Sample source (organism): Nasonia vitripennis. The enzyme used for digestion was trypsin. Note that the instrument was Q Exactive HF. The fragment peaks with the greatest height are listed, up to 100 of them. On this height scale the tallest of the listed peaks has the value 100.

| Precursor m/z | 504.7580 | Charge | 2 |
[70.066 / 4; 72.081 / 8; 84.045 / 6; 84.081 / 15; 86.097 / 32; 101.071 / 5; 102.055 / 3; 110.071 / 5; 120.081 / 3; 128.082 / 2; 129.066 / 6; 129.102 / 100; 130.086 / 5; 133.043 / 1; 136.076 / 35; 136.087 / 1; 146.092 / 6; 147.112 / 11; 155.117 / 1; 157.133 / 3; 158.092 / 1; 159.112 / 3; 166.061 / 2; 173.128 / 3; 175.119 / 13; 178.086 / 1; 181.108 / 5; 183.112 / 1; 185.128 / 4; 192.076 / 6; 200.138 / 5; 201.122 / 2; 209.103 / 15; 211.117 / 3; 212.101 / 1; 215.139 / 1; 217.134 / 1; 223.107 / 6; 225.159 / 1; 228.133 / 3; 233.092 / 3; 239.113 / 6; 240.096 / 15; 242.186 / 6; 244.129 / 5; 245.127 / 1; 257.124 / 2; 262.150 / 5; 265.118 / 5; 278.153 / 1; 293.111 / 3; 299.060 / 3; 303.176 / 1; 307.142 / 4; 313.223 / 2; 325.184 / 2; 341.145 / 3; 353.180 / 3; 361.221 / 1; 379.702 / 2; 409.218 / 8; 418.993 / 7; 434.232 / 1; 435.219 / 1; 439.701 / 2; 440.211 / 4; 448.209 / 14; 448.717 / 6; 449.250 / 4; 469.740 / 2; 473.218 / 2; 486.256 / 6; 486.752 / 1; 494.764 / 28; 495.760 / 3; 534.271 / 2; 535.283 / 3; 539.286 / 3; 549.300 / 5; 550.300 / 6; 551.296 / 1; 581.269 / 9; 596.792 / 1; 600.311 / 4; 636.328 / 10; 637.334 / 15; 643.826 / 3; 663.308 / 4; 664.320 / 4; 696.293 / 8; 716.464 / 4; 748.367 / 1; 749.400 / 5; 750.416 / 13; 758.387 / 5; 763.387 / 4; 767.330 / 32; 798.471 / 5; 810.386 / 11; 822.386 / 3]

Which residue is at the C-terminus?
Arginine, symbol R.

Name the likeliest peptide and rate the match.
LKADGDSFR, very strong

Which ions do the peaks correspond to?
84.081 → K-NH3 immonium
86.097 → L/I immonium
120.081 → F immonium
158.092 → y1-NH3
175.119 → y1
225.159 → b2-NH3
242.186 → b2
313.223 → b3
409.218 → y3
439.701 → y8-NH3^2
581.269 → y5
696.293 → y6
767.330 → y7

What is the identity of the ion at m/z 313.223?
That's b3 at m/z 313.223, in other words the first 3 residues (LKA), charge 1+.

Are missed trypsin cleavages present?
1 altogether: after K2.